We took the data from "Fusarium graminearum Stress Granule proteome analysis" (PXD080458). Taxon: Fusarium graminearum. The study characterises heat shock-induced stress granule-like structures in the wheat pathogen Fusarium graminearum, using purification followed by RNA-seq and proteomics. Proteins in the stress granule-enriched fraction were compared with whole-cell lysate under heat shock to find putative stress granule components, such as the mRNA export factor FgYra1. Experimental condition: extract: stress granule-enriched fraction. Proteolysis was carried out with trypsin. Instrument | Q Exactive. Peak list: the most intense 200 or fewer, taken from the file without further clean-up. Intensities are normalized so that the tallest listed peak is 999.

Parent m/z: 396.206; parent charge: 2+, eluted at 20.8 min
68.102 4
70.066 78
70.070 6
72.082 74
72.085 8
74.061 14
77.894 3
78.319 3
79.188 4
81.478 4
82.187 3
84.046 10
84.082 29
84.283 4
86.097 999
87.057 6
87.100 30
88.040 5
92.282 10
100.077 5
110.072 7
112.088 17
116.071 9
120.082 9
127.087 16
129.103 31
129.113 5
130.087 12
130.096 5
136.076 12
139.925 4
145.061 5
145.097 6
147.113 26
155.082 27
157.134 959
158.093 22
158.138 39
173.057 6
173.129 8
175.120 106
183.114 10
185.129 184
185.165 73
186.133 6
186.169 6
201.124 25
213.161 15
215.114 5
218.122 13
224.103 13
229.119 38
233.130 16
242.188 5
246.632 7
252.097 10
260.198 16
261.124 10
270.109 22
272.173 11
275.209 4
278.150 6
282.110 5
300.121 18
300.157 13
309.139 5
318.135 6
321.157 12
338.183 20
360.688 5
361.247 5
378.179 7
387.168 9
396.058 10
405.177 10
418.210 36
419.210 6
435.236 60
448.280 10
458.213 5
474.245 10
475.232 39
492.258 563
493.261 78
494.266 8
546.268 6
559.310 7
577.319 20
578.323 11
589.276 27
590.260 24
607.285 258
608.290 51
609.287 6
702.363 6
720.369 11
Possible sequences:
1. ALDGPYR 99%
Elemental formula: C35H54N10O11 | Explained intensity: 86% | Backbone bonds with an ion: 6 of 6 | Source protein: BAR domain-containing protein (FUG_LOCUS511780, A0A2H3HMQ9) | Residues: 105-111 | Measured neutral mass: 790.397 Da | Residues the ladder does not order: none
Peak annotations: Imm-P (70.066), Imm-L/I (86.097), Imm-L/I 13C (87.100), Imm-D (88.040), Imm-R-NH3 (112.088), internal GP-CO (127.087), Imm-R (129.113), Imm-Y (136.076), internal DG-CO (145.061), internal GP (155.082), a2 (157.134), y1-NH3 (158.093), a2 13C (158.138), internal DG (173.057), y1 (175.120), b2 (185.129), b2 13C (186.133), internal LD-CO (201.124), internal LD (229.119), internal PY-CO (233.130), y4²⁺ (246.632), internal PY (261.124), internal DGP (270.109), b3 (300.157), y2-NH3 (321.157), y2 (338.183), y6²⁺ (360.688), y3-NH3 (418.210), y3-NH3 13C (419.210), y3 (435.236), y4-H2O (474.245), y4-NH3 (475.232), y4 (492.258), y4 13C (493.261), y4 13C2 (494.266), y5-H2O (589.276), y5-NH3 (590.260), y5 (607.285), y5 13C (608.290), y6-H2O (702.363), y6 (720.369)